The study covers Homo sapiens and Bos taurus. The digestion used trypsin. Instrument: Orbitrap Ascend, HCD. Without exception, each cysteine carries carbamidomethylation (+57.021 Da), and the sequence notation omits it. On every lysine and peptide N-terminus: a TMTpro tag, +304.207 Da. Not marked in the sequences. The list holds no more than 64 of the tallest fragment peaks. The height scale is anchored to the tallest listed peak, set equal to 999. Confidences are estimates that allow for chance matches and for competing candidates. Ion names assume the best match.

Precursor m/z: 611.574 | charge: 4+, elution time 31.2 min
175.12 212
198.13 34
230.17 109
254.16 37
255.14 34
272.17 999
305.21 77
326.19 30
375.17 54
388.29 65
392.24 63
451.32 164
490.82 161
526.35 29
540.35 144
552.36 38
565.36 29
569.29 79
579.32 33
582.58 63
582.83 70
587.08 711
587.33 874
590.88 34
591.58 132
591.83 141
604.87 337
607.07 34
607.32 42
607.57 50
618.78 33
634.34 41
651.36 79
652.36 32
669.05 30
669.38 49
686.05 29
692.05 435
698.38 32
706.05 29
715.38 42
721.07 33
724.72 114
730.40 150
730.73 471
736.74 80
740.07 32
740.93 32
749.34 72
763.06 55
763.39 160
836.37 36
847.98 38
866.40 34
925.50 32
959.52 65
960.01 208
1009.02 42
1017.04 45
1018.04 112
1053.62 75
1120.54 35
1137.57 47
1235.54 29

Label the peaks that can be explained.
175.12 = y1+; 254.16 = y2-H2O+; 255.14 = y2-NH3+; 272.17 = y2+; 305.21 = intact tag; 326.19 = y6-H3PO4++; 375.17 = y6++; 392.24 = b1+; 490.82 = b4++; 540.35 = b5++; 569.29 = y11-H3PO4++; 587.08 = prec-H3PO4++++; 587.33 = prec-H3PO4++++ M+1; 604.87 = b6++; 607.07 = prec-H2O++++; 607.32 = prec-NH3++++; 607.57 = prec-NH3++++ M+1; 651.36 = y6-H3PO4+; 669.05 = b14+++; 669.38 = b14+++ M+1; 724.72 = b15+++; 749.34 = y6+; 836.37 = y7+; 847.98 = b11++; 1137.57 = y11-H3PO4+; 1235.54 = y11+

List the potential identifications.
SVGKVEPSSQSPGRS[Phospho]PR
Match confidence: almost certain, 99%
Could also be: n/a

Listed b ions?
b1, b4, b5, b6, b11, b14 and b15.

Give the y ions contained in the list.
y1, y2, y6, y7 and y11.